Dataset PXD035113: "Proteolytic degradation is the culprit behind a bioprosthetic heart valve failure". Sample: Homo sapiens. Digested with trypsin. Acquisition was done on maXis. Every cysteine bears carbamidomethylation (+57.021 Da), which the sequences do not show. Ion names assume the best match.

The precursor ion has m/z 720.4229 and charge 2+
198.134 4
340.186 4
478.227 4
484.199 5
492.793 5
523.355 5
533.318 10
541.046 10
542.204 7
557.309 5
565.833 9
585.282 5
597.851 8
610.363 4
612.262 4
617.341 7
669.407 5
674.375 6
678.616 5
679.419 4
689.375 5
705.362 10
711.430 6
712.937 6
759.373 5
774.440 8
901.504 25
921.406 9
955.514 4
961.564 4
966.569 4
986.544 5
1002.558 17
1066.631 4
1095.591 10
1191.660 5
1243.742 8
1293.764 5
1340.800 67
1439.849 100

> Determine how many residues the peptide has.
It contains 13 residues.

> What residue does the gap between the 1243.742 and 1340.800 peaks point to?
The gap comes to 97.058. The residue that fits is proline (P), residue mass 97.053.

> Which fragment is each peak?
| m/z | ion |
|---|---|
| 901.50 | y8+ |
| 1002.56 | y9+ +T |
| 565.83 | y10++ +K |
| 1243.74 | y11+ +L |
| 1340.80 | y12+ +P |
| 966.57 | b9+ |
| 533.32 | b10++ +V |
| 597.85 | b11++ +E |
| 1293.76 | b12+ +V |
| 557.31 | y10-NH3++ |
| 711.43 | precursor-H2O++ |

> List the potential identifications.
  VPLKTGLQEVEVK - 90%

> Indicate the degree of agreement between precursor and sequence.
The mass error is -5.7 ppm, as the calculated m/z is 720.4270.

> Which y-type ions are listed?
y8, y9, y10, y11 and y12.

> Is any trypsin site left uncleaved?
1, located after K4.